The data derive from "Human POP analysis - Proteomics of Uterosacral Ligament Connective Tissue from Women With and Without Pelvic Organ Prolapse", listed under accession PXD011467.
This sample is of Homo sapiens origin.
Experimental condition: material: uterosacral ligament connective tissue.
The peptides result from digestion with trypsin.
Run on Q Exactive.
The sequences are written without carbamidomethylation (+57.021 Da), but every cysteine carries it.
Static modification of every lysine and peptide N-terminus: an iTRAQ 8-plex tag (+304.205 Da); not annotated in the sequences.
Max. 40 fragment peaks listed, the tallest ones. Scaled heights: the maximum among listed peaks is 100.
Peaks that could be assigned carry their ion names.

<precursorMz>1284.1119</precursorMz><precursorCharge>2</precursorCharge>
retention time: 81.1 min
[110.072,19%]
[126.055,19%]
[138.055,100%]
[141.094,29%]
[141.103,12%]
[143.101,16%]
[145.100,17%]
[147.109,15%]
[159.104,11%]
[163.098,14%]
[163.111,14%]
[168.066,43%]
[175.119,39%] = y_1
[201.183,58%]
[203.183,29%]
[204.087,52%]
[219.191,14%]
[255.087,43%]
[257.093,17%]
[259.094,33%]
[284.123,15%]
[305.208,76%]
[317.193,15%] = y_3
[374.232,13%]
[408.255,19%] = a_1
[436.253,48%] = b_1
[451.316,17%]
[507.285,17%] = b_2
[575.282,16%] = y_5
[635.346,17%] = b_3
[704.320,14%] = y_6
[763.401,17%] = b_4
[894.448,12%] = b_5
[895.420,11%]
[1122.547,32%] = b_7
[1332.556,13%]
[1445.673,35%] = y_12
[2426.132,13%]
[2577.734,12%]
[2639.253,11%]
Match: MAQQMLDLEEQLEEEEAAR (confident)
PTMs: only the fixed ones | Molecular formula: C99[13C]7H175N28[15N]O40S2 | Monoisotopic mass: 2566.2198 Da | Precursor error: -4.1 ppm | Explained intensity: 28% | Backbone bonds with an ion: 10 of 18 | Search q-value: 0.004 | Protein match: Myosin-11 (MYH11, P35749) | Protein positions: 948-966